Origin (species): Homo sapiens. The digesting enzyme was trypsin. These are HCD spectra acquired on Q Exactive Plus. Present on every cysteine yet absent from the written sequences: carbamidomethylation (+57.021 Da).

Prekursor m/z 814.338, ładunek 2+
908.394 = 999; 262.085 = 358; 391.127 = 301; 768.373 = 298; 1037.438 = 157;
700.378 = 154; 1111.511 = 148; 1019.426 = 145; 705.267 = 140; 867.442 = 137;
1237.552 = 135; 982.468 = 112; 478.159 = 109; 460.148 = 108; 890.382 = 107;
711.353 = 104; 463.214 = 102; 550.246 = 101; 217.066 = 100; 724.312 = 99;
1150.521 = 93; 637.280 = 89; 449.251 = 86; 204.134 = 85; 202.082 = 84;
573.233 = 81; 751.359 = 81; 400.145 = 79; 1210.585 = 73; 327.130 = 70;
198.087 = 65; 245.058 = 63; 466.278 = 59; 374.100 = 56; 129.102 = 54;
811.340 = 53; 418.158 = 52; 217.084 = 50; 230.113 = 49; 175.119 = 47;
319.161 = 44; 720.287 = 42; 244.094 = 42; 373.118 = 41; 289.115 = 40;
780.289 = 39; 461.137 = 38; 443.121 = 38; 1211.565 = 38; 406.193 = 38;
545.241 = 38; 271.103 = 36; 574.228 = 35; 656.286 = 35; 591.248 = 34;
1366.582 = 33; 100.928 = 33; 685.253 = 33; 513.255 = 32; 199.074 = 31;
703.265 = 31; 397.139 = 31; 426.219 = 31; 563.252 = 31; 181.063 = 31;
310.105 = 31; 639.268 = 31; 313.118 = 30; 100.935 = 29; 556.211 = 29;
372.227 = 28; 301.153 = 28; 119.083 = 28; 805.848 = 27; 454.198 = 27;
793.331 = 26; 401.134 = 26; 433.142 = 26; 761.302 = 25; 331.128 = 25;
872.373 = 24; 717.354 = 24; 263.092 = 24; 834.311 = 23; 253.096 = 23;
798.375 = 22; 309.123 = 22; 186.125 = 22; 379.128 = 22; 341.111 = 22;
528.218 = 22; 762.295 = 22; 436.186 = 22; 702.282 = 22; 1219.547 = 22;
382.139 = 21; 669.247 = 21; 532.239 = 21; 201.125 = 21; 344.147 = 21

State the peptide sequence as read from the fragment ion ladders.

The precursor ion (m/z 814.338, charge 2+) has a neutral mass of 1626.661 Da.

y ladder (C-terminus first), start = water + proton (19.018):
y2 204.134: +185.116 = a gap that could be G + K
y3 319.161: +115.027 = possibly D
y4 406.193: +87.032 = S
y5 463.214: +57.021 = G
y6 550.246: +87.032 = S
y7 637.280: +87.034 = S
y8 724.312: +87.032 = S
y9 811.340: +87.028 = S
y10 908.394: +97.054 = P
y11 1037.438: +129.044 = E
y12 1150.521: +113.083 = L/I
y13 1237.552: +87.031 = S
Subtract the last y ion from the whole peptide (MH+): 390.12 = unidentified residues

b-ion ladder, read starting at the N-terminus, from a single proton (1.007):
b2 262.085: +261.078 = a gap that could be C(+57.02) + T, or M(+15.99) + N
b3 391.127: +129.042 = E
b4 478.159: +87.032 = S
b5 591.248: +113.089 = L/I
b6 720.287: +129.039 = E

These singly charged ions give only part of the sequence: <gap 261.078>ESLEPSSSSGS<gap 115.027><gap 185.116>. L stands for leucine or isoleucine, which have the same mass.

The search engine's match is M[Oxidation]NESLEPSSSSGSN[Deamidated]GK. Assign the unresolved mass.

261.078 = M[Oxidation]N (calculated 261.078)
115.027 = N[Deamidated] (calculated 115.027)
185.116 = GK (calculated 185.116)
The whole peptide comes to 1626.668 Da, against 1626.661 measured.

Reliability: very strong, 99%
Fragment matches: y2 204.134, y3 319.161, y4 406.193, y5 463.214, y6 550.246, y7 637.280, y8 724.312, y9 811.340, y10 908.394, y11 1037.438, y12 1150.521, y13 1237.552, b2 262.085, b3 391.127, b4 478.159, b5 591.248, b6 720.287, y1-18 129.102, y2-18 186.125, y6-18 532.239, y9-18 793.331, y10-18 890.382, y11-18 1019.426, y13-18 1219.547, b2-64 198.087, b2-17 245.058, b3-64 327.130, b3-18 373.118, b3-17 374.100, b4-18 460.148, b4-17 461.137, b5-18 573.233, b6-64 656.286, b6-18 702.282, b6-17 703.265, a5 563.252, int SL 201.125, int NE 244.094